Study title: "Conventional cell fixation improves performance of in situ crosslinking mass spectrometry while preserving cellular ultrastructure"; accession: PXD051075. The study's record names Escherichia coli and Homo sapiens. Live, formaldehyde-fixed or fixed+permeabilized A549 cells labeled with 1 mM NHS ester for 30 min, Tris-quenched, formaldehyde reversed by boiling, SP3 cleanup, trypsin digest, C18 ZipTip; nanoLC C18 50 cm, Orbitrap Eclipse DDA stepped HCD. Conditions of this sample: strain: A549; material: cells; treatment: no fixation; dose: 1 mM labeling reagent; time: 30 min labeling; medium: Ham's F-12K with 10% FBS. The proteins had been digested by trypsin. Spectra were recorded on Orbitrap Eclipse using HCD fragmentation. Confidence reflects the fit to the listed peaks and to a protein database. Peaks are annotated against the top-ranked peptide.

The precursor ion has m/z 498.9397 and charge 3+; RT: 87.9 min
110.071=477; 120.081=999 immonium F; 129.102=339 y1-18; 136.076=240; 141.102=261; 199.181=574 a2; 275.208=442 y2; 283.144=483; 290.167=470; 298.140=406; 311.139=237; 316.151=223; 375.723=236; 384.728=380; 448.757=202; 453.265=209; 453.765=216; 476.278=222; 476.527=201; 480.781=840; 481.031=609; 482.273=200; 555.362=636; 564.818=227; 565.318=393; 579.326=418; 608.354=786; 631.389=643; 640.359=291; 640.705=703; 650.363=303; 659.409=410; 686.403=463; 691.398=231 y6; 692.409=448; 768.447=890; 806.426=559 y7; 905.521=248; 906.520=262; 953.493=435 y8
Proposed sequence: IIDSLFN(deam)TVTDKK (medium)
Observed mass: 1493.797 Da